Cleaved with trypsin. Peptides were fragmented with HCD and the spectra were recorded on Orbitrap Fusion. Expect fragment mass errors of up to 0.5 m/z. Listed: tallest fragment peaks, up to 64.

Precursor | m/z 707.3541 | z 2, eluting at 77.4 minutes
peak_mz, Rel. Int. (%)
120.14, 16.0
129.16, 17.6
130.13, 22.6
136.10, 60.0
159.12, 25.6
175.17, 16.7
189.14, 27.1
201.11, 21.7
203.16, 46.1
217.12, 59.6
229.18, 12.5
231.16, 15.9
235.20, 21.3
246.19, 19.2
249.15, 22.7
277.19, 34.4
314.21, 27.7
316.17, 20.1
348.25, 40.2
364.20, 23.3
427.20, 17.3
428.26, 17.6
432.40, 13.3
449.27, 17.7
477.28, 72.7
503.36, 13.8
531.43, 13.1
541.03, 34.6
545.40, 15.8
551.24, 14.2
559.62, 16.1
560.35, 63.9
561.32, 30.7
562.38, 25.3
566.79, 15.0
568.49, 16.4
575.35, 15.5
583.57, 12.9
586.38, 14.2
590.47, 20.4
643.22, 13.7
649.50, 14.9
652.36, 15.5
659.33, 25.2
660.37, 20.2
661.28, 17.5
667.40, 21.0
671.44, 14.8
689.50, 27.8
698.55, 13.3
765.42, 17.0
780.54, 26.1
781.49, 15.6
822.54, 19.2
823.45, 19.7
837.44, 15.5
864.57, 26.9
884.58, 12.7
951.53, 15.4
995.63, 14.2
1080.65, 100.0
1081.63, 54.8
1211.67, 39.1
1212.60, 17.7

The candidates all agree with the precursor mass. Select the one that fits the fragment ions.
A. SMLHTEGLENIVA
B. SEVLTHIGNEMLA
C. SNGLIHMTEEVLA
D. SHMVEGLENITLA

B, namely SEVLTHIGNEMLA. Compare the matched b and y ions: 2 for A, 11 for B, 5 for C and 4 for D.

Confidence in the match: 99%
Ions assigned: 203.16 -> y2 | 884.58 -> y8 | 217.12 -> b2 | 316.17 -> b3 | 667.40 -> b6 | 780.54 -> b7 | 837.44 -> b8 | 951.53 -> b9 | 1080.65 -> b10 | 1211.67 -> b11 | 560.35 -> y5-NH3 | 649.50 -> b6-H2O | 189.14 -> a2 | 541.03 -> b10++ or y10-H2O++ | 698.55 -> precursor-H2O++ | 561.32 -> y5-NH3 isotope | 781.49 -> b7 isotope | 1081.63 -> b10 isotope | 1212.60 -> b11 isotope